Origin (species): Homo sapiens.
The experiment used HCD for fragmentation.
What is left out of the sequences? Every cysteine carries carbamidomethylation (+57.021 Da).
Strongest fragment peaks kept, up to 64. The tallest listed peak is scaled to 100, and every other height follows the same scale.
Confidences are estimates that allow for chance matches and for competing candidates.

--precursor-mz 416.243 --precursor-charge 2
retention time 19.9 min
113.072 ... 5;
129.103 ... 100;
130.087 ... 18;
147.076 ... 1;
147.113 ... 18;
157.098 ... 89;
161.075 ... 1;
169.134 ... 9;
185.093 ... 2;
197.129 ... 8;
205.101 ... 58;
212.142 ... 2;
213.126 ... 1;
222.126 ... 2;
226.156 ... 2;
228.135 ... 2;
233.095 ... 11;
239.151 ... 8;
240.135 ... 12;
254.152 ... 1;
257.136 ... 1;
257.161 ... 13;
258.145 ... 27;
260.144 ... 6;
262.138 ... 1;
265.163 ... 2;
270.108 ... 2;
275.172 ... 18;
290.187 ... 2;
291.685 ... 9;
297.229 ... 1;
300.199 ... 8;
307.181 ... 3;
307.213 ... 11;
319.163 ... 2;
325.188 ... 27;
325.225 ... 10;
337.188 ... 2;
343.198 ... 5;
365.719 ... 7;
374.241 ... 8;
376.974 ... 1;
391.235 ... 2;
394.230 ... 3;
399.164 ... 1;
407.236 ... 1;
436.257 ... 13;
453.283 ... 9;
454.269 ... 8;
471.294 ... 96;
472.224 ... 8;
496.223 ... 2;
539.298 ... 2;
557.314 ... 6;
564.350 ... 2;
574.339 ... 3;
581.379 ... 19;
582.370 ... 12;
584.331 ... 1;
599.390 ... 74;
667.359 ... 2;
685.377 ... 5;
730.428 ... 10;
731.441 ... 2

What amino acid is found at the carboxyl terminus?
Lysine (K).

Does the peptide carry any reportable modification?
Negative.

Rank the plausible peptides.
TMKPVQK
Chance of being right: 99%

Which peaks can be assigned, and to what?
y1 at 147.113; y2 at 275.172; y3 at 374.241; y4 at 471.294; y5 at 599.390; y5^2 at 300.199; y6 at 730.428; y6^2 at 365.719; b2 at 233.095; b5 at 557.314; b6 at 685.377; y1-18 at 129.103; y1-17 at 130.087; y2-18 at 257.161; y2-17 at 258.145; y4-18 at 453.283; y4-17 at 454.269; y5-17^2 at 291.685; b5-18 at 539.298; b6-18 at 667.359; a2 at 205.101; precursor-18^2 at 407.236; internal PV-28 at 169.134; internal PV at 197.129; internal KP at 226.156; internal VQ at 228.135; internal MK at 260.144; internal PVQ at 325.188; internal KPV at 325.225

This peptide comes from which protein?
Endoplasmic reticulum chaperone BiP (HSPA5, P11021), residues 338 to 344.

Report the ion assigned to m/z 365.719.
The signal at m/z 365.719 is annotated y6^2: the last 6 residues (MKPVQK), charge 2+.

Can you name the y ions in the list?
y1, y2, y3, y4, y5 and y6.

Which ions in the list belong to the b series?
b2, b5 and b6.